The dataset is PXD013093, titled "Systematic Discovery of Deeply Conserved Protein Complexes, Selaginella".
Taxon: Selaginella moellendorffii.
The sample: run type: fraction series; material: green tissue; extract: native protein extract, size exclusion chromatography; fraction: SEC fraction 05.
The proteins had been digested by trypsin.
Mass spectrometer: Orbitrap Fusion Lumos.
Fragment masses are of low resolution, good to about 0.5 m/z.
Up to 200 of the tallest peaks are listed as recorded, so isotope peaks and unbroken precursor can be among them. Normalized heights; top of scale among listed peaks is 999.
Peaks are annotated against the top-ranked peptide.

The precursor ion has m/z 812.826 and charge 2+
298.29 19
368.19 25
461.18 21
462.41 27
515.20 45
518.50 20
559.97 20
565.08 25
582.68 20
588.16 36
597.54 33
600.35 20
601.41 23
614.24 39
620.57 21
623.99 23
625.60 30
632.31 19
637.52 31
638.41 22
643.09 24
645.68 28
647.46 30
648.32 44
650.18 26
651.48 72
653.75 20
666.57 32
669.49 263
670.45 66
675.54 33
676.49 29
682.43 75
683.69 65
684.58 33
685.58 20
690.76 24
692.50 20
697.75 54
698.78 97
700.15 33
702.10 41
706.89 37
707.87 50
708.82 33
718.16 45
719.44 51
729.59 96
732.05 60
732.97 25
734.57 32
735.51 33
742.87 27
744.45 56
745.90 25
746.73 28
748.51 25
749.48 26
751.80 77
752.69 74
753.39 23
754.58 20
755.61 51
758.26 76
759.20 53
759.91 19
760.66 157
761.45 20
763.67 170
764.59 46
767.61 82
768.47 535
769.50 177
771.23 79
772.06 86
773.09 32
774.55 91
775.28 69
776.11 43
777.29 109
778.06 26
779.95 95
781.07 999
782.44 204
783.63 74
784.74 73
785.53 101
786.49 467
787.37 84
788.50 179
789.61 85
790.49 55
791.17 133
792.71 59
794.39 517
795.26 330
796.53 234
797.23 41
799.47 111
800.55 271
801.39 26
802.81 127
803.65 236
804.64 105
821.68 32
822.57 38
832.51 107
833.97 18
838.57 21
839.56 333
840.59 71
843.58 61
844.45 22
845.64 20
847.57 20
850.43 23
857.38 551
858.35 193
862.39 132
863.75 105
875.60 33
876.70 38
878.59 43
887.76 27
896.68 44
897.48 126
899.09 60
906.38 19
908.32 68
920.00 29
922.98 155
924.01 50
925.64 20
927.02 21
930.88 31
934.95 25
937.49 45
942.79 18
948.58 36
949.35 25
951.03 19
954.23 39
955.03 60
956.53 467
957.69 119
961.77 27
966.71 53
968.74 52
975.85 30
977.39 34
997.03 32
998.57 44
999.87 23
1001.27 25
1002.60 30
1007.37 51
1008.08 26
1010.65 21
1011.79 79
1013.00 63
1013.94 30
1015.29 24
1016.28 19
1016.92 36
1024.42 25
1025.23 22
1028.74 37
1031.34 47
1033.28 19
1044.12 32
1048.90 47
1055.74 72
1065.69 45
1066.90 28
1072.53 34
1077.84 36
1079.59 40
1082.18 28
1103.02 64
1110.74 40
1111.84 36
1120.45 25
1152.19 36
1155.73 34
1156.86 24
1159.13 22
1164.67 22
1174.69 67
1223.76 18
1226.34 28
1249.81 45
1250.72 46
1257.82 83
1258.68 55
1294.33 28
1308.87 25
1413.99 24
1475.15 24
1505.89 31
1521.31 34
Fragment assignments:
- y3 +DM[+15.9949]S, 368.19
- y4 +M[+15.9949], 515.20
- y7 +GDV, 786.49
- y8 +A, 857.38
- y9 +V, 956.53
- b6, 669.49
- b7 +V, 768.47
- b8 +A, 839.56
- b11 +GDV, 1110.74
- b12 +M[+15.9949], 1257.82
- b14^2 +DM[+15.9949], 760.66
- b6-H2O, 651.48
- b9-H2O, 878.59
- b6+i, 670.45
- b7+i, 769.50
- y7+i, 787.37
- b8+i, 840.59
- y8+i, 858.35
- y9+i, 957.69
- b12+i, 1258.68
Best candidate: HESDTVVAGDVM[+15.9949]DM[+15.9949]S
Estimated confidence: near certain, 99%
Could also be: none
Chemical formula: C63H101N17O29S2
Calculated monoisotopic mass: 1623.6393 Da
Share of listed intensity explained: 27%
Cleavages seen: 6 of 14
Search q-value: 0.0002
Protein: Cullin-associated NEDD8-dissociated protein 1 (SELMODRAFT_142797, D8QSE9)
Location: 1216-1230
Organism: Selaginella moellendorffii
Neutral mass: 1623.637 Da